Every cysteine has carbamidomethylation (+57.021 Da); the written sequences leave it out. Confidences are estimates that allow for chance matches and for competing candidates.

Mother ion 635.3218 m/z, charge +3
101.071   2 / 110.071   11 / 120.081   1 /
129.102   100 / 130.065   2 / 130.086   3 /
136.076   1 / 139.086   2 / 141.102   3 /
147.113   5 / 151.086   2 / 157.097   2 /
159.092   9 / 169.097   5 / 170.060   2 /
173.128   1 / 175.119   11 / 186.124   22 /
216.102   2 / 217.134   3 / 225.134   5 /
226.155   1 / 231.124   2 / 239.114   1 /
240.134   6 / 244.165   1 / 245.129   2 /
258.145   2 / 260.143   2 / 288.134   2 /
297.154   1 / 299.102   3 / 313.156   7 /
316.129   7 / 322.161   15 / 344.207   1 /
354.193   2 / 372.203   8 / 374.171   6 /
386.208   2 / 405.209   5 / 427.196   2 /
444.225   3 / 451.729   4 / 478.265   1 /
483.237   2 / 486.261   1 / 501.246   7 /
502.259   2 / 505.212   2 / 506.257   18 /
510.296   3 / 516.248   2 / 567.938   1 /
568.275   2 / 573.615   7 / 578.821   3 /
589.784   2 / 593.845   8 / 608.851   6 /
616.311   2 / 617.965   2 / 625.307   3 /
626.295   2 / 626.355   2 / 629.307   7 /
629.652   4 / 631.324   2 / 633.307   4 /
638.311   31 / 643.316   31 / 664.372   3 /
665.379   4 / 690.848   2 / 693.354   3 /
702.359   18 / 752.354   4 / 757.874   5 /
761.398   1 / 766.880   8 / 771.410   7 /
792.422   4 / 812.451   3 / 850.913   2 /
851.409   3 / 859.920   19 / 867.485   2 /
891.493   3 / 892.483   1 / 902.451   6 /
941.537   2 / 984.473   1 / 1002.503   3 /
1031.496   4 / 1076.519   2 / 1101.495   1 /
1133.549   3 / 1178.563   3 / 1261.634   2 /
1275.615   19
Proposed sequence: GKWEKPFEMKHTTER
Probability: 0.99
Modified residues: none | Chemical formula: C85H130N24O24S | Calculated mass: 1902.9411 Da | Mass error: +1.3 ppm | Intensity explained: 62% | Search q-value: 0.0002 | Order taken from the database: T13-E14
Ion assignments: 638.311 y10²⁺; 643.316 y5; 186.124 b2; 1275.615 y10; 859.920 y13²⁺; 506.257 y4; 702.359 y11²⁺; 322.161 y5²⁺; 175.119 y1; 110.071 immonium H; 159.092 immonium W; 766.880 y12²⁺; 372.203 b3; 316.129 WE internal; 771.410 y6; 573.615 y13³⁺; 313.156 y5-H2O²⁺; 501.246 b4; 240.134 EK-H2O internal; 902.451 y7; 374.171 PFE internal; 169.097 b2-NH3; 757.874 y12-H2O²⁺; 405.209 y3; 633.307 PFEMK internal; 1031.496 y8; 451.729 y7²⁺; 851.409 y13-NH3²⁺; 1002.503 b8; 693.354 y11-H2O²⁺; 1133.549 b9; 444.225 KWE internal; 1178.563 y9; 625.307 y5-H2O; 217.134 PF-CO internal; 589.784 y9²⁺; 850.913 y13-H2O²⁺; 260.143 MK internal; 288.134 WE-CO internal; 505.212 PFEM internal; 245.129 PF internal; 354.193 b3-H2O; 690.848 b11-H2O²⁺; 516.248 y8²⁺; 1261.634 b10; 258.145 EK internal; 616.311 y14³⁺; 631.324 b10²⁺; 483.237 b4-H2O; 386.208 y6²⁺; 626.295 y5-NH3; 120.081 immonium F; 344.207 a3; 226.155 KP internal; 239.114 HT internal

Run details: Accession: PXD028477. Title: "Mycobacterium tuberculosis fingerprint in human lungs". Species in the dataset: Homo sapiens and Mycobacterium tuberculosis H37Rv. Proteins were digested with trypsin. The peptides were measured on Q Exactive HF-X.